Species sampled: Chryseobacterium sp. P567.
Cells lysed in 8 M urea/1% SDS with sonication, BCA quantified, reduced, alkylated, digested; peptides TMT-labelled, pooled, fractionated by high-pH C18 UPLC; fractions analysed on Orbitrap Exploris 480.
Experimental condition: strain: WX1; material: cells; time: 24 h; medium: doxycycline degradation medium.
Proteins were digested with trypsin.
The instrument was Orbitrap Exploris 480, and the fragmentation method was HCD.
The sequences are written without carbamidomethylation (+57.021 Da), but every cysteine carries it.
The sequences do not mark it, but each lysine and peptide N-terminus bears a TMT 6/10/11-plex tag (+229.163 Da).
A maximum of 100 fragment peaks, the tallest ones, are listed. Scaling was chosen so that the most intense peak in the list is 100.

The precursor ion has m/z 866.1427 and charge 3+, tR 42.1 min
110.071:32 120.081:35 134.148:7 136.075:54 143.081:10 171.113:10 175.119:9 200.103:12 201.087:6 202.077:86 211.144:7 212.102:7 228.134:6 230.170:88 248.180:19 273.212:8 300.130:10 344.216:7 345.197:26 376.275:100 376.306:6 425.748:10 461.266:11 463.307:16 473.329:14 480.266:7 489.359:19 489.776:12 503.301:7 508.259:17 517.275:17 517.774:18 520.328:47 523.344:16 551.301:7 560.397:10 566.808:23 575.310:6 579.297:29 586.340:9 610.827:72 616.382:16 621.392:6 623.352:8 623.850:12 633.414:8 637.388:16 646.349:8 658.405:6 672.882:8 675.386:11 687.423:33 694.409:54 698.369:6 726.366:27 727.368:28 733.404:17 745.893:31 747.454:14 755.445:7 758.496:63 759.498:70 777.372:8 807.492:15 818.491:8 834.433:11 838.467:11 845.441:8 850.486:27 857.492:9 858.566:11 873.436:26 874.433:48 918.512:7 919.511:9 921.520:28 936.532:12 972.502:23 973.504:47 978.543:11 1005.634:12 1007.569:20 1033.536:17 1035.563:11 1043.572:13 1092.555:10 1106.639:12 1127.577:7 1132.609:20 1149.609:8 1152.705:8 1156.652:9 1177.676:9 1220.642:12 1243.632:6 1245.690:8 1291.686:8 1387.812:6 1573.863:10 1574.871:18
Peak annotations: 376.28: y1; 523.34: y2; 637.39: y3; 694.41: y4; 807.49: y5; 936.53: y6; 1007.57: y7; 1106.64: y8; 1177.68: y9; 503.30: b3; 616.38: b4; 687.42: b5; 850.49: b6; 921.52: b7; 978.54: b8; 1035.56: b9; 1149.61: b10; 1220.64: b11; 1291.69: b12; 919.51: y6-NH3; 273.21: a1; 300.13: internal AGGN; 120.08: immonium F; 136.08: immonium Y; 230.17: whole tag
Leading candidate: ATTLAYAGGNAAQAVAELGNFK
Confidence: 99%
Alternatives: none found
Modified residues: only the fixed ones | Chemical formula: C110[13C]8H188N28[15N]2O35 | Matched intensity: 32% | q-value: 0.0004 | Neutral mass: 2595.406 Da | Specificity: one end was not made by the enzyme